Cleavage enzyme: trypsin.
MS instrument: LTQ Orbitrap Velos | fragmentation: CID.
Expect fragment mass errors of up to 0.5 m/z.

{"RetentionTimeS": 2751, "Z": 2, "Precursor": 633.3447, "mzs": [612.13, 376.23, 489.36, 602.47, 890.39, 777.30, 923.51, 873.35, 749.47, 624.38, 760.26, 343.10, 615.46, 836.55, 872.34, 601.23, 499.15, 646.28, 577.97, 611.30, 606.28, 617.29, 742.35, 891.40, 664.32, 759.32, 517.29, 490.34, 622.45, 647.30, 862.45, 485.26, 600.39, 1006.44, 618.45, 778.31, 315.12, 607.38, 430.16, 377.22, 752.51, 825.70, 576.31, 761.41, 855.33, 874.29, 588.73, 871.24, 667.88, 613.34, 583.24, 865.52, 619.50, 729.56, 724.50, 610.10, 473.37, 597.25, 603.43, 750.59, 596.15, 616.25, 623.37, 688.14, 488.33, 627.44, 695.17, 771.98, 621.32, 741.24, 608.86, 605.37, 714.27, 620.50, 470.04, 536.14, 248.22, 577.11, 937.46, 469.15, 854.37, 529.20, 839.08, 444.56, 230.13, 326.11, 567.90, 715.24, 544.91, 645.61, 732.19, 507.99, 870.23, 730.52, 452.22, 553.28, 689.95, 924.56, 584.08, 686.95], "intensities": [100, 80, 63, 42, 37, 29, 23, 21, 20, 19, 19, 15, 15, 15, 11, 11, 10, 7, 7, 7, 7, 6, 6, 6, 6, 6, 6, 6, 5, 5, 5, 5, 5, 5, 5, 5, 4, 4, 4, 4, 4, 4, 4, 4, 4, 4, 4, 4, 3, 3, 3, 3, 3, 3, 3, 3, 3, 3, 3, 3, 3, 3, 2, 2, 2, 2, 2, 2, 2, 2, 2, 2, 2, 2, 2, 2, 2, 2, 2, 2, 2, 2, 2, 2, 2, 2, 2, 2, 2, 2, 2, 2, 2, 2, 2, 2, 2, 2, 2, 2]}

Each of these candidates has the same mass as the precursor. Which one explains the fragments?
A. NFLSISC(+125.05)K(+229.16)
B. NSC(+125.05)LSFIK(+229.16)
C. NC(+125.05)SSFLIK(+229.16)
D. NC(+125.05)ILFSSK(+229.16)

The answer is C, NC(+125.05)SSFLIK(+229.16). Matching b and y ions: 4 for A, 7 for B, 13 for C and 5 for D.

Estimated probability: 99%
Ions assigned:
376.23: y1
489.36: y2
602.47: y3
890.39: b7
777.30: b6
923.51: y6
873.35: b7-NH3
749.47: y4
624.38: p-H2O++
760.26: b6-NH3
343.10: b2
836.55: y5
872.34: b7-H2O
499.15: b4-H2O
646.28: b5-H2O
891.40: b7 13C
664.32: b5
759.32: b6-H2O
517.29: b4
490.34: y2 13C
862.45: a7
778.31: b6 13C
315.12: a2
430.16: b3
377.22: y1 13C
761.41: b6-NH3 13C
874.29: b7-NH3 13C
603.43: y3 13C
750.59: y4 13C
924.56: y6 13C